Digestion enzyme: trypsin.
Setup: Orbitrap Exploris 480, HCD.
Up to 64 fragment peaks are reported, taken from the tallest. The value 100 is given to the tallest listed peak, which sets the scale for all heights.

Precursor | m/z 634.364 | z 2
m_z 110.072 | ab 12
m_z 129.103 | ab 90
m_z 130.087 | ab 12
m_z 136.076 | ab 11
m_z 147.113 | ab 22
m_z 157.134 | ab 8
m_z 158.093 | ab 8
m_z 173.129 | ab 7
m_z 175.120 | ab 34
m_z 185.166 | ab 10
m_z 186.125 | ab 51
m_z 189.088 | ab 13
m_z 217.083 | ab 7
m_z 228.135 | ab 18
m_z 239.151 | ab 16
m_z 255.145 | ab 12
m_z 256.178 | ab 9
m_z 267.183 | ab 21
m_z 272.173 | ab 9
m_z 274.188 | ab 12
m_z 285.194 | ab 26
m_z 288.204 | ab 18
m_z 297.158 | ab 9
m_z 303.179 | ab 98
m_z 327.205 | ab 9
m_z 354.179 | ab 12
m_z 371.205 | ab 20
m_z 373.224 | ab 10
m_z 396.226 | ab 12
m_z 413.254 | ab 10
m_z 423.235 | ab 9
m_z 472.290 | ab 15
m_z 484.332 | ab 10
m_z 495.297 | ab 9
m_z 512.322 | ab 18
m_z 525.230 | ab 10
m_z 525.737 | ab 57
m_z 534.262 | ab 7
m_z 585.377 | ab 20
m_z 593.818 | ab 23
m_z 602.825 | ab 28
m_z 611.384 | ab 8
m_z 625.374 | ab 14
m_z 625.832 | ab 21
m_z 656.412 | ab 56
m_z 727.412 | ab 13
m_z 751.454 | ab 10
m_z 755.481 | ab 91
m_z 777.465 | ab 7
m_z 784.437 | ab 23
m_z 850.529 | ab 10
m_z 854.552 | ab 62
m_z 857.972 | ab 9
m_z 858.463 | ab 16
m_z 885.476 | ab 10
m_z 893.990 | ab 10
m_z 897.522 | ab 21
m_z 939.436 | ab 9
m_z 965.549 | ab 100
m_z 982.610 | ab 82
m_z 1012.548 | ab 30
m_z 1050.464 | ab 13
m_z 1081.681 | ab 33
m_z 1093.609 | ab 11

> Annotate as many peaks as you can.
175.120 (y1) | 303.179 (y3) | 727.412 (y7) | 784.437 (y8) | 897.522 (y9) | 1012.548 (y10) | 256.178 (b2) | 371.205 (b3) | 751.454 (b7) | 965.549 (b9) | 1093.609 (b11) | 158.093 (y1-17) | 239.151 (b2-17) | 354.179 (b3-17)

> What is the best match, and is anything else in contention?
1. VRDLGPLVDGAR, very high
Probably mixed in: GKVQVVAIVTPR, charge 2, m/z 633.90; its peaks: 186.125 (b2) | 272.173 (y2) | 285.194 (b3) | 373.224 (y3) | 413.254 (b4) | 472.290 (y4) | 512.322 (b5) | 585.377 (y5) | 656.412 (y6) | 755.481 (y7) | 854.552 (y8) | 982.610 (y9) | 1081.681 (y10)